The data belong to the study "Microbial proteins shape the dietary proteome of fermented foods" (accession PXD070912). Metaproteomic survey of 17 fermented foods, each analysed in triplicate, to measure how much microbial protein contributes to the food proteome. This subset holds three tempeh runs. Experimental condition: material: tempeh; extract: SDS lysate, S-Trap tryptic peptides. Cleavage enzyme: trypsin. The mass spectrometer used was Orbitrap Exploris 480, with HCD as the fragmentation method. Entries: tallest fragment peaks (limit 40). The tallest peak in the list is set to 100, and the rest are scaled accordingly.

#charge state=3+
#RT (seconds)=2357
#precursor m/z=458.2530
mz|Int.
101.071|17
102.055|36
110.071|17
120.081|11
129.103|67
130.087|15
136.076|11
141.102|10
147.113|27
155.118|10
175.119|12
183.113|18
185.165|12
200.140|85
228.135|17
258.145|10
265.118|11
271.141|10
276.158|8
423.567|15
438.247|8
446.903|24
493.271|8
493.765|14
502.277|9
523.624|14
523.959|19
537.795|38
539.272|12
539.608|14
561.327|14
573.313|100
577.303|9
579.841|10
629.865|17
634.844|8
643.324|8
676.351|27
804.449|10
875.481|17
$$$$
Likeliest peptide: NLAAQAKDATLEK
Assignment confidence: 99%
Modifications: none; Calculated mass: 1371.7358 Da; Precursor mass error: +1.0 ppm; Matched intensity: 67%; Residues whose order the peaks leave open: N1-L2, A9-L11
Interpreted peaks:
101.071: imm Q
102.055: imm E
129.103: y1-H2O
130.087: y1-NH3
147.113: y1
200.140: a2
228.135: b2
258.145: y2-H2O
271.141: internal AAQ
276.158: y2
438.247: y8++
493.271: y9-H2O++
493.765: y9-NH3++
502.277: y9++
537.795: y10++
561.327: y5
573.313: y11++
676.351: y6
804.449: y7
875.481: y8